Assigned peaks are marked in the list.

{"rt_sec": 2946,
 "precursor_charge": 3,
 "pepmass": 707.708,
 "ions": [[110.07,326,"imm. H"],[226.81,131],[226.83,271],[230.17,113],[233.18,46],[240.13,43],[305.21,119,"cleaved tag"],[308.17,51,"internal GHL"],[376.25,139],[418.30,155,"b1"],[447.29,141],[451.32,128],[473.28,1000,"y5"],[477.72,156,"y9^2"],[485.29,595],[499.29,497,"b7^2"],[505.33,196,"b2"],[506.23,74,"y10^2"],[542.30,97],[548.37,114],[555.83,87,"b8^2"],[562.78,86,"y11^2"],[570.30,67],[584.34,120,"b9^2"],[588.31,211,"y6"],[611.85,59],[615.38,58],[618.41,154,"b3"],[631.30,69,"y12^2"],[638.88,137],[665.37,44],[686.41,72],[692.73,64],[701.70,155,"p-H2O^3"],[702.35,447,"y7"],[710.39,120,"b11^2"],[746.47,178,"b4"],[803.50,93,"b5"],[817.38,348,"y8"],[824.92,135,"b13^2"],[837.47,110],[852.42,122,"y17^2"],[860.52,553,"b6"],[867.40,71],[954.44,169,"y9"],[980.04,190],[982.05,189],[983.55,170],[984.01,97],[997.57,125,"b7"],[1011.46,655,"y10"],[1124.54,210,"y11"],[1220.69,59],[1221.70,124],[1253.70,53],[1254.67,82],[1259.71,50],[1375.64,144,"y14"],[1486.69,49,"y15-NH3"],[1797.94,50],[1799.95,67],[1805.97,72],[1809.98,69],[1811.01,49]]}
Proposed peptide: [+304.2071]-LSIQGGHLGHDNN[+0.9840]GGIAR [99%]
Share of listed intensity explained: 64%
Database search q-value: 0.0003

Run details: Digested with trypsin. Tandem mass spectra were obtained on Orbitrap Fusion Lumos.